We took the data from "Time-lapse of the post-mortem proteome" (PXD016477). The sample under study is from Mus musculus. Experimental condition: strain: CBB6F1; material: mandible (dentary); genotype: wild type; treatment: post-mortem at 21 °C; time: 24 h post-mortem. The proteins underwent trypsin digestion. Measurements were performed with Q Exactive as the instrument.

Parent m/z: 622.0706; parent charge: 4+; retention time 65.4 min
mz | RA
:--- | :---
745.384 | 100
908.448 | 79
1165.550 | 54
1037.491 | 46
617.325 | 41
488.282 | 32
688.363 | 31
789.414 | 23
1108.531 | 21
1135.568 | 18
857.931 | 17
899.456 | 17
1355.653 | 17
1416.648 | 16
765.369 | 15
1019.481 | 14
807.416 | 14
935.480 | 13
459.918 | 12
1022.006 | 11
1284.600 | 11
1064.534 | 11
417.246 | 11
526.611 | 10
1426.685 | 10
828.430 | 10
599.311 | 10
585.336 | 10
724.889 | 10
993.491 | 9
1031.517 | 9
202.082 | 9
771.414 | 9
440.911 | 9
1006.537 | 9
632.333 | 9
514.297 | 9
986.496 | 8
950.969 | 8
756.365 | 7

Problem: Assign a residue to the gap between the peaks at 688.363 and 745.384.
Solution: Observed difference: 57.021. Matching residue: glycine (G). Residue mass: 57.021.

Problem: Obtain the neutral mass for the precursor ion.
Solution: 2484.253 Da = 4 × (m/z − 1.00728).

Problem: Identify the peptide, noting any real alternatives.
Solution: SNIKAAWGKIGGHGAEYGAEALER 0.99

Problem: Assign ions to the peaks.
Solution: y3 = 417.25, y4 = 488.28, y5 = 617.33, y6 = 688.36, y7 = 745.38, y8 = 908.45, y9 = 1037.49, y10 = 1108.53, y11 = 1165.55, y14 = 1416.65, y15(2+) = 765.37, y17(2+) = 857.93, y18(2+) = 950.97, y19(2+) = 986.50, y20(2+) = 1022.01, b2 = 202.08, b5 = 514.30, b6 = 585.34, b7 = 771.41, b8 = 828.43, b13(3+) = 440.91, b14(3+) = 459.92, b15(2+) = 724.89, b16(2+) = 789.41, b16(3+) = 526.61, b18(2+) = 899.46, y5-18 = 599.31, y9-18 = 1019.48, y12-18 = 1284.60, y15-18(2+) = 756.37

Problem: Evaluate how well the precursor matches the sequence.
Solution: The calculated m/z comes out at 622.0700, for an error of +0.9 ppm.

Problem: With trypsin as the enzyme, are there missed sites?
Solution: 2: after K4 and K9.

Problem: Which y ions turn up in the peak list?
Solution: y3, y4, y5, y6, y7, y8, y9, y10, y11, y14, y15, y17, y18, y19 and y20.

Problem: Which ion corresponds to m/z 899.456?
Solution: m/z 899.456 is labelled b18(2+), which refers to the first 18 residues (SNIKAAWGKIGGHGAEYG), charge 2+.